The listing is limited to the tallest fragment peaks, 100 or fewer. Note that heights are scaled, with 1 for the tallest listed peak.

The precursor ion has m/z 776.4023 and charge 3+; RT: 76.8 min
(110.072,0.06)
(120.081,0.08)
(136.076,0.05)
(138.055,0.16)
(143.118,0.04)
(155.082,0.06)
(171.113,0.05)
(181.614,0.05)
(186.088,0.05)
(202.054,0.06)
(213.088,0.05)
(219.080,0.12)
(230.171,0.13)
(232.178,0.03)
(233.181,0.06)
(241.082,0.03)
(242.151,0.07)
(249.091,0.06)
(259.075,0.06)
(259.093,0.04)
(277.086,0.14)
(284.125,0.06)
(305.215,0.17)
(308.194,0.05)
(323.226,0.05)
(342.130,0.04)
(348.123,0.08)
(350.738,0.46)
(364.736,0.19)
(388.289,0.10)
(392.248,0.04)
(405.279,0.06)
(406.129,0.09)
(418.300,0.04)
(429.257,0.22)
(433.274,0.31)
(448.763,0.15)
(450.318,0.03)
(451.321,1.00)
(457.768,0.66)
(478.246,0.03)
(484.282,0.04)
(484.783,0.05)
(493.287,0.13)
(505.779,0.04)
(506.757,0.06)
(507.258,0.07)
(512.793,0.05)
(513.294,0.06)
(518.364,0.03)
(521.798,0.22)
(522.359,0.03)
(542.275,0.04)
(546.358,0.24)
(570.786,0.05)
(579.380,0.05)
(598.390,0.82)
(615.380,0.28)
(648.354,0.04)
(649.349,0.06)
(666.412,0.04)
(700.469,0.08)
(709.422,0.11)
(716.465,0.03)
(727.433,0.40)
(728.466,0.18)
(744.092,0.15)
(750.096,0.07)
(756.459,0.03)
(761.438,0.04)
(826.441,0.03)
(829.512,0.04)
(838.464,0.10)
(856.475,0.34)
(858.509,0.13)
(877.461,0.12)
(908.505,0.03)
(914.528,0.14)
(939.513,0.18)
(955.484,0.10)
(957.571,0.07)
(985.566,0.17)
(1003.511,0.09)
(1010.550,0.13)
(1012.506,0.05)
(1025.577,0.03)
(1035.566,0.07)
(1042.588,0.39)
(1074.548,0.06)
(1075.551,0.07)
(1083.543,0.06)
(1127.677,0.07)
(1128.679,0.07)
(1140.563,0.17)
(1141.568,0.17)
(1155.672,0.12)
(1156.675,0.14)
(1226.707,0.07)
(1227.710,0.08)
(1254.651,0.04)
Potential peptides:
* (tmtpro)-QLS(ph)LEGAGLAM(ox)EEFK(tmtpro) | 0.99
PTMs: a TMTpro tag on the N-terminus, phosphorylation on S3, oxidation on M11 and a TMTpro tag on K15; Formula: C87[13C]14H166N19[15N]4O34PS; Theoretical neutral mass: 2326.1777 Da; Mass error: +3.2 ppm; Intensity explained: 60%; Backbone bonds with an ion: 13 of 14; From protein: Synergin gamma (Synrg, Q5SV85); Position in protein: 742-756; Protein's organism: Mus musculus; Residues the ladder does not order: S3-L4
Assigned peaks: 120.081 Imm-F | 143.118 int(GL-CO) | 171.113 int(GL) | 186.088 int(GAG) | 219.080 int(AM(ox)) | 241.082 int(EE-H2O) | 242.151 int(AGL) | 249.091 int(M(ox)E-CO) | 259.075 int(M(ox)E-H2O) | 259.093 int(EE) | 277.086 int(M(ox)E) | 305.215 intact tag | 348.123 int(AM(ox)E) | 405.279 a1+ | 406.129 int(M(ox)EE) | 433.274 b1+ | 451.321 y1+ | 518.364 a2+ | 546.358 b2+ | 598.390 y2+ | 615.380 b3-H3PO4+ | 649.349 y9-H2O++ | 709.422 y3-H2O+ | 727.433 y3+ | 728.466 b4-H3PO4+ | 826.441 b4+ | 838.464 y4-H2O+ | 856.475 y4+ | 914.528 b6-H3PO4+ | 939.513 y5-CH4SO+ | 955.484 b5+ | 985.566 b7-H3PO4+ | 1003.511 y5+ | 1010.550 y6-CH4SO+ | 1012.506 b6+ | 1042.588 b8-H3PO4+ | 1074.548 y6+ | 1075.551 y6+ M+1 | 1083.543 b7+ | 1140.563 b8+ | 1141.568 b8+ M+1 | 1155.672 b9-H3PO4+ | 1156.675 b9-H3PO4+ M+1 | 1226.707 b10-H3PO4+ | 1227.710 b10-H3PO4+ M+1

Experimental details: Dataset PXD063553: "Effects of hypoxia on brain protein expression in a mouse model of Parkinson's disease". Material from Mus musculus was analysed. Sample details: strain: C57BL/6J; material: substantia nigra; extract: phosphopeptide enrichment (Fe-NTA); method: TMTpro multiplex, Orbitrap LC-MS/MS; mixed conditions: alpha-synuclein monomer or preformed fibril injection, normoxia (21% oxygen) or hypoxia (11% oxygen). Peptides were generated by digestion with trypsin. MS2 fragmentation method: HCD.